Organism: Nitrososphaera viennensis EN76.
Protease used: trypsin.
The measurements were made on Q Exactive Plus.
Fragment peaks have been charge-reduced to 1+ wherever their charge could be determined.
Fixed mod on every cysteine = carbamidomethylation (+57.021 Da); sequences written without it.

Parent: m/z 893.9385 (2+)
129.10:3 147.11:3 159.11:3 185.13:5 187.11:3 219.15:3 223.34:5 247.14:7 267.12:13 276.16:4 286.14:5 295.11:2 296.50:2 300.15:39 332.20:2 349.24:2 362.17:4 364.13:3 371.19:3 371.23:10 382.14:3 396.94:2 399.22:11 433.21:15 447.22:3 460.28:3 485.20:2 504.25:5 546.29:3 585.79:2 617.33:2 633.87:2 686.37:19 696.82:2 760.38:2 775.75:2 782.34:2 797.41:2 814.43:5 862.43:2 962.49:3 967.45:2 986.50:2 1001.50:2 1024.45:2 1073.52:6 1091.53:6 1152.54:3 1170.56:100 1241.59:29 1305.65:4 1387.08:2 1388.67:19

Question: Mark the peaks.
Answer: 1170.56 (y11), 300.15 (b3), 1241.59 (y12), 686.37 (y6), 1388.67 (y13), 433.21 (int ADVF), 399.22 (b4), 371.23 (y3-H2O), 247.14 (int VF), 1073.52 (y10), 185.13 (b2), 286.14 (int ADV), 814.43 (y7), 362.17 (int DVF), 276.16 (y2), 147.11 (y1), 546.29 (b5), 460.28 (y4), 219.15 (int VF-CO), 1152.54 (y11-H2O), 129.10 (y1-H2O), 986.50 (y9), 617.33 (b6), 585.79 (y11++), 485.20 (int PSGDQ), 797.41 (y7-NH3)

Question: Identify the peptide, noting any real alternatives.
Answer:
  LADVFAPSGDQPEAIEK, 90%

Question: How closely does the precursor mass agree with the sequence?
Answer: By calculation the m/z is 893.9465, which means an error of -9.0 ppm.

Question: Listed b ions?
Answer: b2, b3, b4, b5 and b6.

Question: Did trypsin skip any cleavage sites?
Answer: Zero.

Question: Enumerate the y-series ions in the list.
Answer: y1, y2, y4, y6, y7, y9, y10, y11, y12 and y13.